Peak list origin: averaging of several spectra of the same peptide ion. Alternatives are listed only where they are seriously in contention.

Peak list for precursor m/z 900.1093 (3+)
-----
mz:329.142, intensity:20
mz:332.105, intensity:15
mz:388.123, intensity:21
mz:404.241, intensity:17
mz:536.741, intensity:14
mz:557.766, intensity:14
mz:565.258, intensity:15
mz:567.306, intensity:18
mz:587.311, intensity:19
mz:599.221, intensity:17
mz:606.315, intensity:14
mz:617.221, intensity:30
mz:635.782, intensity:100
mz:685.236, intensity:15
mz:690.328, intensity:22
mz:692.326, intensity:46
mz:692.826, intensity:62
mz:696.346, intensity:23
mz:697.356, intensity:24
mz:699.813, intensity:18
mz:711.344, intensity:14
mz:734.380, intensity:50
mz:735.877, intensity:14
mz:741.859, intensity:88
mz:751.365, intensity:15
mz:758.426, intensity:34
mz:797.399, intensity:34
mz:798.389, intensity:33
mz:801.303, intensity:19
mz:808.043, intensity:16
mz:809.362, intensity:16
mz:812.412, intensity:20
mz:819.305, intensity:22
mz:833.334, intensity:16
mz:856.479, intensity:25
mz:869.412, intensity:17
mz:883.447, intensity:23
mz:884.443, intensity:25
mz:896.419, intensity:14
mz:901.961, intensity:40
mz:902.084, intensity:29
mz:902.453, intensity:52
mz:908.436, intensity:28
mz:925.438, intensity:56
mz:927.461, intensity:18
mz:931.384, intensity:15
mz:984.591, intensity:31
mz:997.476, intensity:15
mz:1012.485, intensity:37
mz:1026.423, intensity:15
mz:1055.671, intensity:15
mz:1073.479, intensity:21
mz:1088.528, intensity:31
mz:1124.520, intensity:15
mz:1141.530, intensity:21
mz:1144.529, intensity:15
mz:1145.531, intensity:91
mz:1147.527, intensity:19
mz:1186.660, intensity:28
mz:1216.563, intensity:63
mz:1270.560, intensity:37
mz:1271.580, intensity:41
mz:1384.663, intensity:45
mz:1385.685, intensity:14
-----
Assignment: LPFDLPEAEEELVAGYQTEYSGIK
Probability correct: 99%
Modified residues: none; Formula: C123H184N26O42; Calculated mass: 2697.3061 Da; Share of listed intensity explained: 33%; Source protein: NAD(P)H-quinone oxidoreductase subunit 1, chloroplastic (ndhA, P25706); Protein positions: 228-251; Protein's organism: Zea mays; Residues the ladder does not order: L1-E7, L12-V13, S21-K24
Fragment matches: y4+ 404.241, y5+ 567.306, y6+ 696.346, y7+ 797.399, y7+ iso1 798.389, b7+ 812.412, b8+ 883.447, b8+ iso1 884.443, y16++ 908.436, y8+ 925.438, b9+ 1012.485, y9+ 1088.528, b10+ 1141.530, y10+ 1145.531, y11+ 1216.563, b11+ 1270.560, b11+ iso1 1271.580

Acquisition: The sample derives from Zea mays. Fragmentation used: CID.